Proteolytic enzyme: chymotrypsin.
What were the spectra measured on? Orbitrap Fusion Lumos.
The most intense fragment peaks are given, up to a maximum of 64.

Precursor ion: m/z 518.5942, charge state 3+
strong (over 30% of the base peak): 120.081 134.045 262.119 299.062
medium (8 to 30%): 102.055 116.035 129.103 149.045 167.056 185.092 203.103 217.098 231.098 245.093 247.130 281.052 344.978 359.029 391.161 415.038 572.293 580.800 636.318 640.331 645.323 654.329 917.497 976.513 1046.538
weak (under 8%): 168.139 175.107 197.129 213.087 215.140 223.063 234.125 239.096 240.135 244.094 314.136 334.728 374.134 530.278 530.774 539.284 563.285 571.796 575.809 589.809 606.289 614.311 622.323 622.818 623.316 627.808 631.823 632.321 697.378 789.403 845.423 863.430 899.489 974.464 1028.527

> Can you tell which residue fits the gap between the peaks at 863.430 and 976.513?
Observed difference: 113.083. Matching residue: leucine or isoleucine (L/I). Residue mass: 113.084.

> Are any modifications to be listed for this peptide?
Nope.

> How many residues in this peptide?
13 residues long.

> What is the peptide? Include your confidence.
{"FNEKSKELTTEID": 0.99}

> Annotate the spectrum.
y1 = 134.05, y2 = 247.13, b2 = 262.12, b3 = 391.16, b5 = 606.29, b7 = 863.43, b8 = 976.51, b9²⁺ = 539.28, b10²⁺ = 589.81, b11²⁺ = 654.33, y1-H2O = 116.04, b2-NH3 = 245.09, b3-NH3 = 374.13, b7-H2O = 845.42, b9-H2O²⁺ = 530.28, b9-NH3²⁺ = 530.77, b10-H2O²⁺ = 580.80, b11-H2O²⁺ = 645.32, a2 = 234.13, internal TT-CO = 175.11, internal TT-H2O = 185.09, internal LT-H2O = 197.13, internal TT = 203.10, internal TE-H2O = 213.09, internal LT = 215.14, internal TE = 231.10, internal NE = 244.09, imm E = 102.06, imm F = 120.08

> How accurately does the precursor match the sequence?
The deviation from the calculated m/z of 518.5946 is -0.8 ppm.

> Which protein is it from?
Keratin, type I cytoskeletal 10 (KRT10, P13645), residues 340 to 352.